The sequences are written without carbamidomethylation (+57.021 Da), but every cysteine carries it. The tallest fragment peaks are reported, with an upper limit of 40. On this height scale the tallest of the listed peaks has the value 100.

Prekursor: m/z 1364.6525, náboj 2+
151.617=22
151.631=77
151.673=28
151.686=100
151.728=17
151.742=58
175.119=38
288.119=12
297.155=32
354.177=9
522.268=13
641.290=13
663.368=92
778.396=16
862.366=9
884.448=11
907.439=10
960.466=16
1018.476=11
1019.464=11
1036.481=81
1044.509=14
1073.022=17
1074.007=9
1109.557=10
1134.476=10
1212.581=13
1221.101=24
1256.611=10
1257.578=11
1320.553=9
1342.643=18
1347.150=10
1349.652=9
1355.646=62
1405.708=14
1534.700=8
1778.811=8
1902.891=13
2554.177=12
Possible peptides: {"[+42.0106]-SSAPAQGPAPASLTLWDEEDFQGRR": "good"}
Molecular formula: C118H178N34O41 | Calculated monoisotopic mass: 2727.2889 Da | Precursor mass error: +0.6 ppm | Share of listed intensity explained: 57% | Cleavages seen: 10 of 24 | Protein's organism: Bos taurus | Measured neutral mass: 2727.290 Da
Peak identities: 175.119 = y1, 288.119 = b3, 297.155 = int. PAQ, 354.177 = int. PAQG, 522.268 = int. PAQGPA, 641.290 = b7, 663.368 = y5, 778.396 = y6, 907.439 = y7, 960.466 = y16++, 1018.476 = y8-H2O, 1019.464 = y8-NH3, 1036.481 = y8, 1044.509 = y18++, 1073.022 = y19++, 1134.476 = y9-NH3, 1212.581 = y22-NH3++, 1221.101 = y22++, 1256.611 = y23++, 1320.553 = y10-NH3, 1355.646 = prec-H2O++, 1534.700 = y12-NH3, 1902.891 = y16-NH3, 2554.177 = b24

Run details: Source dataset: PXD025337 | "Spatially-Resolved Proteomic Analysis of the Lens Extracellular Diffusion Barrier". Sample from Bos taurus. Recorded for this sample: material: lens cortex (laser capture microdissected). Enzyme: trypsin. Acquired on Q Exactive Plus with HCD.